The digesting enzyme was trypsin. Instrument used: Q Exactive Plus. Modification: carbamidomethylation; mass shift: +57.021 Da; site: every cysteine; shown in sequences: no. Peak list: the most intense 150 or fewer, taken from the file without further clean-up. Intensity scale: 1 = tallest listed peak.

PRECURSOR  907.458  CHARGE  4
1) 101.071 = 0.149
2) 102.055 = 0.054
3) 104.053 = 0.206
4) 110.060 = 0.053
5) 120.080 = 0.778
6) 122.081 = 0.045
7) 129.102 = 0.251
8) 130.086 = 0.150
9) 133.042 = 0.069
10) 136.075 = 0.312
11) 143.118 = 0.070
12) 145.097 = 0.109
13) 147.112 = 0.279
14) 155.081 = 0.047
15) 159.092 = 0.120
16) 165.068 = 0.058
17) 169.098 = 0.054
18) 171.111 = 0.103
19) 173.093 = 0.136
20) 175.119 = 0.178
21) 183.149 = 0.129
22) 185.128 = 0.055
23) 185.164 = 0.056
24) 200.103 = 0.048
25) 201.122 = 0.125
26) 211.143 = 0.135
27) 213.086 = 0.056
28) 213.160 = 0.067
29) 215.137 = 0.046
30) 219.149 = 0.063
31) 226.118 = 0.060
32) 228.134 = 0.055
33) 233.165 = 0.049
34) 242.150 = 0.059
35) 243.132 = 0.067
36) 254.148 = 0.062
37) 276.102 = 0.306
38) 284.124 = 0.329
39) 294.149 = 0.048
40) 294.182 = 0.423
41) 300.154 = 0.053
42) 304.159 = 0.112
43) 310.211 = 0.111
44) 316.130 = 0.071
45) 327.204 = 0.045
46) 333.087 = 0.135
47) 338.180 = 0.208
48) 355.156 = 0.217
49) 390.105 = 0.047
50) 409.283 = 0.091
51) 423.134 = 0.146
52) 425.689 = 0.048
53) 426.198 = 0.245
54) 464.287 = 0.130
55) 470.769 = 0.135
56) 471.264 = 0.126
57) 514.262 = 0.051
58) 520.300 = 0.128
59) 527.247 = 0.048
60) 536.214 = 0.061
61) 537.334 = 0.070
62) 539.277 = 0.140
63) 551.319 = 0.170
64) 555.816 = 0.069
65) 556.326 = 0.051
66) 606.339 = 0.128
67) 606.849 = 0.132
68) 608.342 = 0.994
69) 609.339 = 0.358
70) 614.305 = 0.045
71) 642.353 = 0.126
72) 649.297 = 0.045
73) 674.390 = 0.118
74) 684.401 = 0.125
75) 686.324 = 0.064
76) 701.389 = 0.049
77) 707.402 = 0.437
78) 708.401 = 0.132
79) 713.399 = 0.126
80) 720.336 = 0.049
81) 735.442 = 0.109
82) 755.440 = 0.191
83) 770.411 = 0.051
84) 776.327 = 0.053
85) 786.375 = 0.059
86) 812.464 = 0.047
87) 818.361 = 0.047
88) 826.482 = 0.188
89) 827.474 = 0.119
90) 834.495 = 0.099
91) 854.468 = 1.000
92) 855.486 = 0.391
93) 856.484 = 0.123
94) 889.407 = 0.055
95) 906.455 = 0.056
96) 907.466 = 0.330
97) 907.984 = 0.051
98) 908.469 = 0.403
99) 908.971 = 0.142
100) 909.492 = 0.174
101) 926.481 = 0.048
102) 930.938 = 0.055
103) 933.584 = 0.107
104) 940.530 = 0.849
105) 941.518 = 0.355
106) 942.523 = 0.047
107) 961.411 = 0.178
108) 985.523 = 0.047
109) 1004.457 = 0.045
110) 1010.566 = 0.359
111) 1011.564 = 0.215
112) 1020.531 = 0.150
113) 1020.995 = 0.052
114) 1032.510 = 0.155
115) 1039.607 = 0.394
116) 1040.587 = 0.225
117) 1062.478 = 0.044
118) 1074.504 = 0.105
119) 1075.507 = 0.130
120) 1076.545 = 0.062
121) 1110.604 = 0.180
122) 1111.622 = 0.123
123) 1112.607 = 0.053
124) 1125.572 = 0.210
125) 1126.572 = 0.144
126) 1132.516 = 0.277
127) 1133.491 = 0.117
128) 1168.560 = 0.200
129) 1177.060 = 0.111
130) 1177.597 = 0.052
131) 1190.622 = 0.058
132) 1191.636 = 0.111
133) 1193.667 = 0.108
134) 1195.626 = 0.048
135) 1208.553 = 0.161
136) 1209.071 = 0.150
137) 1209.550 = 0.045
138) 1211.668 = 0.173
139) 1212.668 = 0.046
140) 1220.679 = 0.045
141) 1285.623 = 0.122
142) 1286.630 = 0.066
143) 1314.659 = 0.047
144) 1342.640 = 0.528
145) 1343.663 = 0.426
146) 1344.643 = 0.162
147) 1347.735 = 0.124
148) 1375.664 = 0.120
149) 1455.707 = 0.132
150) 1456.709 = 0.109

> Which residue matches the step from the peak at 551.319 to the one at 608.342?
The match is glycine (G): gap 57.023, residue mass 57.021.

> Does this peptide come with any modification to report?
Yes. To report: oxidation on M20 and oxidation on M21.

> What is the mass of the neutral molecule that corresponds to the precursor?
3625.803 Da, calculated as (m/z − 1.00728) × 4.

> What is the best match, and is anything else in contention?
#1 LPVVQFAAGGVATPADAALM(ox)M(ox)QLGCDGVFVGSGIFK - 0.99

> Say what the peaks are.
147.11 is y1; 294.18 is y2; 464.29 is y4; 551.32 is y5; 608.34 is y6; 707.40 is y7; 854.47 is y8; 1010.57 is y10; 1125.57 is y11; 1285.62 is y12; 1342.64 is y13; 1455.71 is y14; 1208.55 is y23++; 211.14 is b2; 310.21 is b3; 409.28 is b4; 537.33 is b5; 684.40 is b6; 755.44 is b7; 826.48 is b8; 940.53 is b10; 1039.61 is b11; 1211.67 is b13; 129.10 is y1-H2O; 130.09 is y1-NH3; 1193.67 is b13-H2O; 183.15 is a2; 143.12 is internal VA-CO; 145.10 is internal AT-CO; 155.08 is internal AT-H2O; 169.10 is internal PA; 171.11 is internal VA; 173.09 is internal AT; 185.13 is internal AL; 200.10 is internal AAG; 228.13 is internal VQ; 242.15 is internal QL; 276.10 is internal M(ox)Q; 284.12 is internal PAD; 327.20 is internal VVQ; 333.09 is internal GCD; 390.11 is internal GCDG; 423.13 is internal M(ox)M(ox)Q; 426.20 is internal PADAA; 539.28 is internal PADAAL; 101.07 is immonium Q; 104.05 is immonium M; 120.08 is immonium F; 133.04 is immonium C(cam); 708.40 is y7 isotope; 1011.56 is y10 isotope; 1126.57 is y11 isotope; 1212.67 is b13 isotope; 1286.63 is y12 isotope; 1456.71 is y14 isotope